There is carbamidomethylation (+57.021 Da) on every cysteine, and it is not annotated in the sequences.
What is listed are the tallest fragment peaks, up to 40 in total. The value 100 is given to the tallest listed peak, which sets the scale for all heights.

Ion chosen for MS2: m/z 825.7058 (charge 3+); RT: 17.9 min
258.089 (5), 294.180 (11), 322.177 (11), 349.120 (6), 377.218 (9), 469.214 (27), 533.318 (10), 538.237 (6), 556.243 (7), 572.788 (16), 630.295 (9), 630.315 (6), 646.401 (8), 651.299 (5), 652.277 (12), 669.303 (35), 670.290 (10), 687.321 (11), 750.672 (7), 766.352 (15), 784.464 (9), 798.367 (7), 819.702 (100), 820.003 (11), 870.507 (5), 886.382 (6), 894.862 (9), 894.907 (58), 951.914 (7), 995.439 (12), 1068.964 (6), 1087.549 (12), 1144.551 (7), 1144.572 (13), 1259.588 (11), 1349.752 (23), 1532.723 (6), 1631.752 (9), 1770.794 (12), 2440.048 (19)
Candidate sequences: no peptide assigned
Measured neutral mass: 2474.096 Da

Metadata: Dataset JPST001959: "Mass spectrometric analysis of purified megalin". The sample was obtained from Rattus rattus. Conditions of this sample: extract: purified megalin with co-purified proteins. Peptides were produced with trypsin as the protease. The instrument in this experiment was TripleTOF 5600.